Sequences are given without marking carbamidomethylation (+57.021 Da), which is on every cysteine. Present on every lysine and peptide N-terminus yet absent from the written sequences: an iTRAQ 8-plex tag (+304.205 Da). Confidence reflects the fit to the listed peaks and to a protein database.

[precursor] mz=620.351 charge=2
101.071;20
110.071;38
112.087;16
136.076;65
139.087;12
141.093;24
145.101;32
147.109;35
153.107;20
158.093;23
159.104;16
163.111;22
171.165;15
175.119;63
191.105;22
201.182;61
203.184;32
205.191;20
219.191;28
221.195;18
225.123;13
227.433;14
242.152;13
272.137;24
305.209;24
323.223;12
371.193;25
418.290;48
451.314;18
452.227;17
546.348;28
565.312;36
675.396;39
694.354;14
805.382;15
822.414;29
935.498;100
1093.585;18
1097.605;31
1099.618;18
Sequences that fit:
#1 LQEIYNR (0.95)
Mods: only the fixed ones | Chemical formula: C48[13C]7H90N15[15N]O16 | Calculated mass: 1238.6926 Da | Backbone bonds with an ion: 5 of 6 | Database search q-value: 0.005 | Measured neutral mass: 1238.687 Da | Order not fixed by the main ion series: Y5-N6
Peaks accounted for: 175.119 = y1+, 452.227 = y3+, 565.312 = y4+, 694.354 = y5+, 822.414 = y6+, 418.290 = b1+, 546.348 = b2+, 675.396 = b3+, 158.093 = y1-NH3+, 272.137 = y2-NH3+, 805.382 = y6-NH3+, 371.193 = internal QEI, 101.071 = Q immonium, 112.087 = R-NH3 immonium, 136.076 = Y immonium

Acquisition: Organism(s): Capra hircus. The sample: strain: Anhui white goat; material: ovary; itraq mix: prepubertal and pubertal ovaries. The enzyme used for digestion was trypsin. Instrument used: Q Exactive HF.